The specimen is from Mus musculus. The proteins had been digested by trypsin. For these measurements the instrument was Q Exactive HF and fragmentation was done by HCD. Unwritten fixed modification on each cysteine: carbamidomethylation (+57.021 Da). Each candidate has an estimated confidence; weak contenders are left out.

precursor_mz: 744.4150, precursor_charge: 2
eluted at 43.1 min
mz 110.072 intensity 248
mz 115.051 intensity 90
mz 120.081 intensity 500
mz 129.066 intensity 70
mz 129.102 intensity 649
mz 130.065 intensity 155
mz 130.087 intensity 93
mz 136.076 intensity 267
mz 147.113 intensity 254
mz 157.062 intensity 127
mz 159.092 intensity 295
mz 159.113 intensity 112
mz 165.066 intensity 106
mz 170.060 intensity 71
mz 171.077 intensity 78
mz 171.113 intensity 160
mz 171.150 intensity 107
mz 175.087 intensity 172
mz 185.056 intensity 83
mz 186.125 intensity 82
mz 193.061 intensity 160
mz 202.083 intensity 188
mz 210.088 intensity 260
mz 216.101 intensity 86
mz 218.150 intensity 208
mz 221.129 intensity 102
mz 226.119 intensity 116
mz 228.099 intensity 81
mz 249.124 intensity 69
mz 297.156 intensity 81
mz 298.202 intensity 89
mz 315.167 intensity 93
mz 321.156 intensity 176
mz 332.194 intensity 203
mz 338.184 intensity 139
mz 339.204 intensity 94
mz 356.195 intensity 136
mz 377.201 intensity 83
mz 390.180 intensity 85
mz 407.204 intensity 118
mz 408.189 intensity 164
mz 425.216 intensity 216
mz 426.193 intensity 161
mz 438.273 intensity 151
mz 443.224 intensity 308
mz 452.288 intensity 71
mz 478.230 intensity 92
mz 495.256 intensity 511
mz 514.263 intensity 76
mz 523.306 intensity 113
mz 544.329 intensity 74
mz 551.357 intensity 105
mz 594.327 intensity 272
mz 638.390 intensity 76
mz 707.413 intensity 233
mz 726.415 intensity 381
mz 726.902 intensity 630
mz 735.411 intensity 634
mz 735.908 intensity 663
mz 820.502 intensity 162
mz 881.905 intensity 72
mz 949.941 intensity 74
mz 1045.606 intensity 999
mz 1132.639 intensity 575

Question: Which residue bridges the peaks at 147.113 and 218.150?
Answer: A gap of 71.037 fits alanine (A), residue mass 71.037.

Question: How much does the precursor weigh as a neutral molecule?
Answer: 1486.815 Da. Working: subtract the proton mass 1.00728 from the m/z, then multiply by 2.

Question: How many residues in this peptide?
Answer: It has 13 residues.

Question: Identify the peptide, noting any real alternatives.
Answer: [Acetyl]-QGKSPQLLVYNAK
Estimated probability: 0.85

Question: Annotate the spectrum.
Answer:
| m/z | ion |
|---|---|
| 129.10 | y1-18 |
| 130.09 | y1-17 |
| 136.08 | imm(Y) |
| 147.11 | y1 |
| 171.08 | b1 |
| 186.13 | int. GK |
| 210.09 | b2-18 |
| 218.15 | y2 |
| 226.12 | int. PQ |
| 228.10 | b2 |
| 315.17 | y3-17 |
| 332.19 | y3 |
| 338.18 | b3-18 |
| 339.20 | int. PQL |
| 356.20 | b3 |
| 425.22 | b4-18 |
| 443.22 | b4 |
| 452.29 | int. PQLL |
| 478.23 | y4-17 |
| 495.26 | y4 |
| 523.31 | y9^2+ |
| 551.36 | int. PQLLV |
| 594.33 | y5 |
| 707.41 | y6 |
| 735.41 | precursor-18^2+ |
| 735.91 | precursor-17^2+ |
| 820.50 | y7 |
| 1045.61 | y9 |
| 1132.64 | y10 |

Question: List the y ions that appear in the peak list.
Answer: y1, y2, y3, y4, y5, y6, y7, y9 and y10.

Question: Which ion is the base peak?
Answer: m/z 1045.606 is identified as y9, representing the last 9 residues (PQLLVYNAK), charge 1+.